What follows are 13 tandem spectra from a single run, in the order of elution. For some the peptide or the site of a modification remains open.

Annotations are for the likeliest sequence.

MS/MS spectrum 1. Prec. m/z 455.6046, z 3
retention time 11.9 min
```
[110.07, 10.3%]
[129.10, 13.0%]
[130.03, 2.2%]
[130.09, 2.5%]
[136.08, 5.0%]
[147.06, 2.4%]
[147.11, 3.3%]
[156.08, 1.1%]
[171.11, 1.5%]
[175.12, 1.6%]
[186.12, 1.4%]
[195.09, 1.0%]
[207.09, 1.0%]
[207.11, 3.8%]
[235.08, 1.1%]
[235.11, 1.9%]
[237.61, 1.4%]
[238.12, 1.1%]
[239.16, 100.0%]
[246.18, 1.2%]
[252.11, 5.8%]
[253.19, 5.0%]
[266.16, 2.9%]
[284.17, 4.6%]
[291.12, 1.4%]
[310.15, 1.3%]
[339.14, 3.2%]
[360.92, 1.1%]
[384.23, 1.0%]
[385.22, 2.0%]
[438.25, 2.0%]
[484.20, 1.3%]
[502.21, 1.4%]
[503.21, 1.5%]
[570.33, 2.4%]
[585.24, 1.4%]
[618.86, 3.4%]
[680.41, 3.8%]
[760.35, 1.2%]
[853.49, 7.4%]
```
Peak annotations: 129.10: y1-18; 853.49: y7; 618.86: y11(2+); 147.11: y1; 130.09: y1-17; 570.33: y10(2+); 246.18: y2; 384.23: b4
Top hit: KPTGKPQRPEVK, 0.90
Explained intensity: 16%
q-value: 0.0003

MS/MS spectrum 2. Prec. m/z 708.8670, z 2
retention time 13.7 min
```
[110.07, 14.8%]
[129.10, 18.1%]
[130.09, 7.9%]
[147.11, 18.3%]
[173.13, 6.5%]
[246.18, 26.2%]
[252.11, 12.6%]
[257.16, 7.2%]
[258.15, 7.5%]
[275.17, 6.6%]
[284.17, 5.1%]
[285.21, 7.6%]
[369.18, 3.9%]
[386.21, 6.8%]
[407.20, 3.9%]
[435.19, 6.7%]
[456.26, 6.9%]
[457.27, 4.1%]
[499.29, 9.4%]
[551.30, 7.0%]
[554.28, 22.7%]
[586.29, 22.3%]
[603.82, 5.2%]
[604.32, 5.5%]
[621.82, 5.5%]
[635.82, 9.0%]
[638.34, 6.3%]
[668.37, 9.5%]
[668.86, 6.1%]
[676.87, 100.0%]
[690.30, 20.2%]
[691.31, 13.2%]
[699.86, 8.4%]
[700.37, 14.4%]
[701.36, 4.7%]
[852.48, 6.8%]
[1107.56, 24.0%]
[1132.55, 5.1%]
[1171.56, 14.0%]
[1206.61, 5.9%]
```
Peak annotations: 676.87: precursor-64(2+); 246.18: y2; 1107.56: b10-64; 586.29: b10(2+); 147.11: y1; 129.10: y1-18; 110.07: H immonium; 700.37: precursor-17(2+); 1171.56: b10; 635.82: b11(2+); 699.86: precursor-18(2+); 130.09: y1-17; 285.21: b2; 551.30: b4; 852.48: b7; 638.34: b5; 1132.55: y10
Top hit: KRHESTLGM(+15.99)DVK, 0.99
Explained intensity: 63%
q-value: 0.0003

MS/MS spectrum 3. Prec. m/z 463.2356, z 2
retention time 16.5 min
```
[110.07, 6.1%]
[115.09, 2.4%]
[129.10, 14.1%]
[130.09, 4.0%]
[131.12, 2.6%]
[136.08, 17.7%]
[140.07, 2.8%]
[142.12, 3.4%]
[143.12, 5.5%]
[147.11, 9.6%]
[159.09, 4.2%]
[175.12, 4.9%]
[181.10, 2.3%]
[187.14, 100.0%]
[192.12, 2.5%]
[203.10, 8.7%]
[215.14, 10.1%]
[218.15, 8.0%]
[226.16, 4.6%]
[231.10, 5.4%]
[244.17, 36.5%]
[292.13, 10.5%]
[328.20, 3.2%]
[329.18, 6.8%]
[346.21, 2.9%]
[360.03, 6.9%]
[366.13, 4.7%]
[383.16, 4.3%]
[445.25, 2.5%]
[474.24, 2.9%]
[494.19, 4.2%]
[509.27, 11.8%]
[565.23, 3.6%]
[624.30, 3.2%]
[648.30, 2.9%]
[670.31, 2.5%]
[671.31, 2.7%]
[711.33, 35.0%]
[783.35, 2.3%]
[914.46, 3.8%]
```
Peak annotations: 187.14: a2; 711.33: y6; 136.08: Y immonium; 129.10: y1-18; 509.27: y4; 292.13: int(YQ); 215.14: b2; 147.11: y1; 218.15: y2; 329.18: y3-17; 366.13: int(SDY); 494.19: int(SDYQ); 130.09: y1-17; 624.30: y5; 328.20: y3-18; 346.21: y3
Top hit: TISDYQAK, 0.99
Explained intensity: 66%
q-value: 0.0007

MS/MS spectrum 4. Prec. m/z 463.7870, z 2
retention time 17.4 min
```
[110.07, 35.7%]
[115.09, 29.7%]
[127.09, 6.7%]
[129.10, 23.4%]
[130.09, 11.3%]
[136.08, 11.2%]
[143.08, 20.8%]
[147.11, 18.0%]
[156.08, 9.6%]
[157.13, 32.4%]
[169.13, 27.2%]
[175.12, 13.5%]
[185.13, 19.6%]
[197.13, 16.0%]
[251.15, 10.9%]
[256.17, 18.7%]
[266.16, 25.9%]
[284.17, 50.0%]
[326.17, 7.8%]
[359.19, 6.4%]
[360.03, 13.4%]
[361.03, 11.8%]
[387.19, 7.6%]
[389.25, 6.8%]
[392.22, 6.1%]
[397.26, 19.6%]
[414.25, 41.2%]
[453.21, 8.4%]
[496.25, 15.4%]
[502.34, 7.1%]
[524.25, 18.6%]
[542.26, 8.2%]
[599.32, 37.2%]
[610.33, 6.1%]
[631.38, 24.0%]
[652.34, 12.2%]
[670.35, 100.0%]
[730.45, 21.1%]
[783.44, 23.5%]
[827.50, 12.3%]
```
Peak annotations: 414.25: y7(2+); 169.13: a2; 631.38: y5; 129.10: y1-18; 730.45: y6; 147.11: y1; 197.13: b2; 827.50: y7; 130.09: y1-17; 326.17: int(PVE); 502.34: y4; 389.25: y3
Top hit: VPVEINKK, 0.99
Explained intensity: 27%
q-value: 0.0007

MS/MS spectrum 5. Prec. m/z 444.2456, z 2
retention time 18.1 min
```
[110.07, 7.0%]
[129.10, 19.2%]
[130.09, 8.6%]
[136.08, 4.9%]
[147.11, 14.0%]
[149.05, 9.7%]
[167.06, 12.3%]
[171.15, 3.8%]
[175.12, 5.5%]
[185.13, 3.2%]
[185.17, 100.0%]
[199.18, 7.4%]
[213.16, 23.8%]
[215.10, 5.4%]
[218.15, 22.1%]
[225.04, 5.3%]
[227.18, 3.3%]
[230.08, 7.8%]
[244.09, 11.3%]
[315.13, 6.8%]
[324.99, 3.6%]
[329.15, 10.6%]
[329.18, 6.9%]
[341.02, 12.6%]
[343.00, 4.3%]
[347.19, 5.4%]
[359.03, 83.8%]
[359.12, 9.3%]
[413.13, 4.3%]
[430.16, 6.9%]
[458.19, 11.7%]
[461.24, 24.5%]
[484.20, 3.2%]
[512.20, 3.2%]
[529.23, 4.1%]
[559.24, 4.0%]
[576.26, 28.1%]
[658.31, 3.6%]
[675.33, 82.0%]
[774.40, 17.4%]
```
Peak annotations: 185.17: a2; 675.33: y6; 576.26: y5; 461.24: y4; 213.16: b2; 218.15: y2; 129.10: y1-18; 774.40: y7; 147.11: y1; 458.19: int(VDNE); 244.09: int(NE); 329.15: int(VDN); 359.12: int(DNE); 130.09: y1-17; 230.08: int(DN); 329.18: y3-18; 430.16: int(DNEA); 315.13: int(NEA); 347.19: y3; 215.10: int(VD); 559.24: y5-17; 658.31: y6-17
Top hit: LVVDNEAK, 0.99
Explained intensity: 70%
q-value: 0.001

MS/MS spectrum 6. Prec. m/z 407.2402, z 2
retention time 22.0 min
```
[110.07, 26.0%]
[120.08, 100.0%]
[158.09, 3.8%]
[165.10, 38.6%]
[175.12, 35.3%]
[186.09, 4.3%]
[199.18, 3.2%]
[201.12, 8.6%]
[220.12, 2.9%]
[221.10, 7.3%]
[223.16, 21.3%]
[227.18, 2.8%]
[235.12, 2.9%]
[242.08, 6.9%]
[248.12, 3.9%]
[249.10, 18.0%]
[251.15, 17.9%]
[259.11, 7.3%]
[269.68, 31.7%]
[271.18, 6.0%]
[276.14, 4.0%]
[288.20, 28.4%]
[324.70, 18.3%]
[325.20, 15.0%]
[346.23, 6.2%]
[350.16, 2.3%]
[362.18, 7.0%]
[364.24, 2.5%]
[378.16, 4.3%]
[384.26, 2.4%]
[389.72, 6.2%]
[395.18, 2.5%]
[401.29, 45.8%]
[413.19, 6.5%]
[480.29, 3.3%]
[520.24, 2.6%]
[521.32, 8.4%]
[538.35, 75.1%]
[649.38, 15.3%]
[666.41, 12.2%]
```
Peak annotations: 120.08: F immonium; 538.35: y4; 401.29: y3; 175.12: y1; 269.68: y4(2+); 288.20: y2; 110.07: H immonium; 223.16: int(HI-28); 251.15: int(HI); 521.32: y4-17; 413.19: b4; 271.18: y2-17; 276.14: b3; 158.09: y1-17; 199.18: int(IL-28); 227.18: int(IL); 364.24: int(HIL); 395.18: b4-18; 384.26: y3-17
Top hit: AGFHILR, 0.45 / AGHFILR, 0.30
The order of two neighbouring residues is in doubt.

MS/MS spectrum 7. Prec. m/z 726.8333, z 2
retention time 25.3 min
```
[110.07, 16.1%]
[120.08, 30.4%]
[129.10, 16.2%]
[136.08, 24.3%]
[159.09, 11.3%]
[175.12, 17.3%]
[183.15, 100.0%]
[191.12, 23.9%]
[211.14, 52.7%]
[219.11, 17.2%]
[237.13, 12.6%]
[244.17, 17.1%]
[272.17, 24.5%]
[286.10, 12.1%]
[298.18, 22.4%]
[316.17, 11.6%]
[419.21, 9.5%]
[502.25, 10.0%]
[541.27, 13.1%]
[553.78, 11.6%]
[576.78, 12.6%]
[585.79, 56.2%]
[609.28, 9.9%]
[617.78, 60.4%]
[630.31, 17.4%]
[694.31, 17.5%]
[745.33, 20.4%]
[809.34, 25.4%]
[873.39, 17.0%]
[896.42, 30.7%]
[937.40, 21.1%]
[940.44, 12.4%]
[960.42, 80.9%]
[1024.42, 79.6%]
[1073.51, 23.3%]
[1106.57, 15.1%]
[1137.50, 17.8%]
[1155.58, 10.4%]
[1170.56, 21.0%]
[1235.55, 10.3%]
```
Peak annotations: 960.42: y8-64; 1024.42: y8; 617.78: y10(2+); 585.79: y10-64(2+); 120.08: F immonium; 809.34: y6; 272.17: y2; 191.12: a2; 1073.51: y9-64; 298.18: int(PLS); 937.40: y7; 1170.56: y10-64; 745.33: y6-64; 1137.50: y9; 694.31: y5; 630.31: y5-64; 175.12: y1; 219.11: b2; 873.39: y7-64; 541.27: int(PLSQD); 316.17: b3; 502.25: y4-64; 419.21: y3
Top hit: FAPLSQDQM(+15.99)M(+15.99)PR, 0.99
Explained intensity: 63%
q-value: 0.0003

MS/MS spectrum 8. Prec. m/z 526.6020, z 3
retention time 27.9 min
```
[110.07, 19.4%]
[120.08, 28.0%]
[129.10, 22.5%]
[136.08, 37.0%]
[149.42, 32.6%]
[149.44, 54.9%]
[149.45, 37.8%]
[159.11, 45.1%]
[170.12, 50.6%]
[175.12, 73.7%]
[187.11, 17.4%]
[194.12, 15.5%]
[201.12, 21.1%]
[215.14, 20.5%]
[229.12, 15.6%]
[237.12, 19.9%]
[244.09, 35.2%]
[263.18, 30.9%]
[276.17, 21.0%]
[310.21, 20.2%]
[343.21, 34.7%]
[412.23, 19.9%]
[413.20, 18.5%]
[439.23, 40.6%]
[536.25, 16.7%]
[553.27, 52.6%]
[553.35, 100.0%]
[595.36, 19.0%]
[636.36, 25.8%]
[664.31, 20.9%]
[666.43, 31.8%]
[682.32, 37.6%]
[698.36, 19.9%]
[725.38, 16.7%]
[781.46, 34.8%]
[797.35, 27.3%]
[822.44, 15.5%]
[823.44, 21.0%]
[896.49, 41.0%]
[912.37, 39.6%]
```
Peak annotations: 553.35: b5; 175.12: y1; 553.27: y4; 159.11: a2; 896.49: b8; 439.23: y3; 912.37: y7; 682.32: y5; 136.08: Y immonium; 781.46: b7; 343.21: b3; 666.43: b6; 797.35: y6; 201.12: int(LD-28); 276.17: y2; 664.31: y5-18; 187.11: b2; 536.25: y4-17; 229.12: int(LD)
Top hit: SVRPLLDDENYTR, 0.99
Explained intensity: 57%
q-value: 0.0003

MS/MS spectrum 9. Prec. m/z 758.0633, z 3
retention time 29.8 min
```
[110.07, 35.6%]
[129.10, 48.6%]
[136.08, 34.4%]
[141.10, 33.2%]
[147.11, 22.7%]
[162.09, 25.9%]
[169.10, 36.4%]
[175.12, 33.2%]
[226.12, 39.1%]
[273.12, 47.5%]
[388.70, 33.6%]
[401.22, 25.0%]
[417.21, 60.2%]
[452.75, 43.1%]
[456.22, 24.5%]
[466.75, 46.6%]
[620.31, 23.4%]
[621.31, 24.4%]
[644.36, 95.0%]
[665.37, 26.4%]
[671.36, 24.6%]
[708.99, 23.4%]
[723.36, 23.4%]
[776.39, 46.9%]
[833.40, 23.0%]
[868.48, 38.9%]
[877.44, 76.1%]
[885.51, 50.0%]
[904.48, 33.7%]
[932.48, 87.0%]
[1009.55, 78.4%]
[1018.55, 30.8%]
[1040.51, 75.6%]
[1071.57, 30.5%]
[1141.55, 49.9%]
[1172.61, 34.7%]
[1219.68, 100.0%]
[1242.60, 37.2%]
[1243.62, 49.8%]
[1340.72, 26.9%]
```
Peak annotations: 644.36: y6; 932.48: b9; 417.21: b8(2+); 885.51: y9; 129.10: y1-18; 776.39: b7; 466.75: b9(2+); 868.48: y9-17; 169.10: int(PA); 110.07: H immonium; 1172.61: y12; 388.70: b7(2+); 141.10: int(PA-28); 1018.55: y21-18(2+); 1071.57: y11; 1340.72: y14; 621.31: b6-18; 833.40: b8; 147.11: y1
Top hit: M(+15.99)AVHIAHGVPATGEGALPTEIGK, 0.90
Explained intensity: 47%
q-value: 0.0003

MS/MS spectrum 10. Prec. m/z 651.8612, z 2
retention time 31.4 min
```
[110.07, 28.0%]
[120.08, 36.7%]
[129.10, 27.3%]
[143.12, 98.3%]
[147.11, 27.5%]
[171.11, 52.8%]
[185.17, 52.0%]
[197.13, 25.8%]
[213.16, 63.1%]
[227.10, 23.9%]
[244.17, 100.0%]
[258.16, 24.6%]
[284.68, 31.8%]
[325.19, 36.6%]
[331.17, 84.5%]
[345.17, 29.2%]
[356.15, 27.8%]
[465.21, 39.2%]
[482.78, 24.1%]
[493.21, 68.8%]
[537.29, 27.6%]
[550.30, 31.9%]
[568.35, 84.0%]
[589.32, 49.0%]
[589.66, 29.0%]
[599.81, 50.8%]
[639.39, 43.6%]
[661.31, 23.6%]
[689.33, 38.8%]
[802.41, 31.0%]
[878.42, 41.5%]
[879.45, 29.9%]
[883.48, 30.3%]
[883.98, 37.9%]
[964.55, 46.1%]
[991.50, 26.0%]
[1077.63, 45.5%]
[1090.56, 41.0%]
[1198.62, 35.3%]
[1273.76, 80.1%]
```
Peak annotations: 213.16: b2; 185.17: a2; 878.42: y8; 1090.56: y10; 147.11: y1; 129.10: y1-18; 991.50: y9
Top hit: VIVISEGDELTK, 0.90
Explained intensity: 16%
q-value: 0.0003

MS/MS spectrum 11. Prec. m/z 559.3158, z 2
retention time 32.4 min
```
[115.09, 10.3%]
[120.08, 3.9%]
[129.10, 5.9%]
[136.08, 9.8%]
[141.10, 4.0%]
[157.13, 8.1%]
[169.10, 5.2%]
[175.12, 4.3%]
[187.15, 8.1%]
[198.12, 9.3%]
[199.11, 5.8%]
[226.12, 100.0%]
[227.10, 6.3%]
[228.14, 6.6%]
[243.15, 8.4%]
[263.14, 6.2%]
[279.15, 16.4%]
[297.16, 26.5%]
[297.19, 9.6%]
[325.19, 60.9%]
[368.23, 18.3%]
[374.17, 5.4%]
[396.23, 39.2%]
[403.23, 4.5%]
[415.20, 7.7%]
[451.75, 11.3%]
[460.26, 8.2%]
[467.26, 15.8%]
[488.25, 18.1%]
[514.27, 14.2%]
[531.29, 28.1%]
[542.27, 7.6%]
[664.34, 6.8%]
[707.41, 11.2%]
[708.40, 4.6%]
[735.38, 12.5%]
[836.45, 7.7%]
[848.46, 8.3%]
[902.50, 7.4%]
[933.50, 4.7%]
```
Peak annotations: 467.26: y8(2+); 707.41: y6; 136.08: Y immonium; 157.13: a2; 836.45: y7; 129.10: y1-18; 933.50: y8
Top hit: AIPEAVLNYK, 0.90
Explained intensity: 11%
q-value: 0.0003

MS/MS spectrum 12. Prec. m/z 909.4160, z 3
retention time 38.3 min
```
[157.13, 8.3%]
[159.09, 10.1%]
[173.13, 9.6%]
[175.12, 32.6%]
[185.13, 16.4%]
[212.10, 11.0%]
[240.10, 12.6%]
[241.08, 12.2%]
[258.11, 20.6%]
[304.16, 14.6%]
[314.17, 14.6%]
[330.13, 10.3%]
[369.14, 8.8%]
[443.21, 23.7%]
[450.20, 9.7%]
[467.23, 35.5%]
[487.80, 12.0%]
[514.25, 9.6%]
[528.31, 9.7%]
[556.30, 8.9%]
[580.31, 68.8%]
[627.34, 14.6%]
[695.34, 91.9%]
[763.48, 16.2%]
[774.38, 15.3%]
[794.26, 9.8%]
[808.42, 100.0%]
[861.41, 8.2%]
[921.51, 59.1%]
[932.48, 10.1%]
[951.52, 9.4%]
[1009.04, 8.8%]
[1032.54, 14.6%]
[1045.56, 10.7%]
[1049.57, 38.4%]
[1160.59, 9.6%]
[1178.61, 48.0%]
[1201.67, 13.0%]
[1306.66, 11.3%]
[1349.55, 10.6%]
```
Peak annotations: 808.42: y6; 695.34: y5; 580.31: y4; 921.51: y7; 1178.61: y9; 1049.57: y8; 467.23: y3; 175.12: y1; 443.21: b4; 258.11: int(QE); 185.13: b2; 774.38: b7; 1032.54: y8-17; 314.17: b3; 627.34: b6; 304.16: y2; 240.10: int(QE-18); 1306.66: y10; 1349.55: b12; 330.13: int(AEE); 450.20: y3-17; 528.31: a5; 1160.59: y9-18; 556.30: b5; 157.13: a2; 861.41: b8
Top hit: LAEELAM(+15.99)SEEDDAQEQLIDIYER, 0.99
Explained intensity: 82%
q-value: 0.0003

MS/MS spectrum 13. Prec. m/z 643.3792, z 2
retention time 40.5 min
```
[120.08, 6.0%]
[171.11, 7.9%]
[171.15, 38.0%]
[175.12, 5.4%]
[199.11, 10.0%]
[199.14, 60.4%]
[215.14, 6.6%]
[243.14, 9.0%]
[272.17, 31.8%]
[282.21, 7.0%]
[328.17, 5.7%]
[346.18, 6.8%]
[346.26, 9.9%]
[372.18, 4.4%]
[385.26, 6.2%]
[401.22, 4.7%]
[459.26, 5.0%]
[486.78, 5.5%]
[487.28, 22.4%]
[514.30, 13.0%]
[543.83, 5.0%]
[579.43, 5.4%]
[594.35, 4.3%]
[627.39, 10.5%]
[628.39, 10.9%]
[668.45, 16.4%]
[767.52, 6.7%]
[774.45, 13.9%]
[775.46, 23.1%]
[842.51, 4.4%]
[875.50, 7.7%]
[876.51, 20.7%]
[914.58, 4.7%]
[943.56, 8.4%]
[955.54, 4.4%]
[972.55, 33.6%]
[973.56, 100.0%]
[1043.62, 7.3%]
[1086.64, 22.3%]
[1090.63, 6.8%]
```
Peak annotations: 668.45: y6; 243.14: b2; 1043.62: y9; 767.52: y7; 215.14: a2; 385.26: y3; 120.08: F immonium; 175.12: y1; 914.58: y8; 372.18: b3
Top hit: LEEFVGLIPLR, 0.90
Explained intensity: 12%
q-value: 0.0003

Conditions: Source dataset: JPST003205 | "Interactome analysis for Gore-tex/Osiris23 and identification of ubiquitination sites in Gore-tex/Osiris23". Derived from Drosophila melanogaster. The study asks how the ER protein Gore-tex/Osiris23 (Gox) drives nanopore formation in Drosophila olfactory hair cuticle through ER-phagy and endocytosis. Affinity purification mass spectrometry of tagged Gox expressed in S2 cells was used to find interacting proteins, and a PTM analysis mapped Gox ubiquitination sites. S2 cells transfected with HA- or Flag-tagged Gox; RIPA lysis; immunoprecipitation with antibody magnetic beads; digestion; nanoLC C18 with LTQ-Orbitrap Velos Pro (CID, experiment 1) or Orbitrap Eclipse with Aurora column (HCD, experiments 2-3), data-dependent. Cleavage enzyme: trypsin.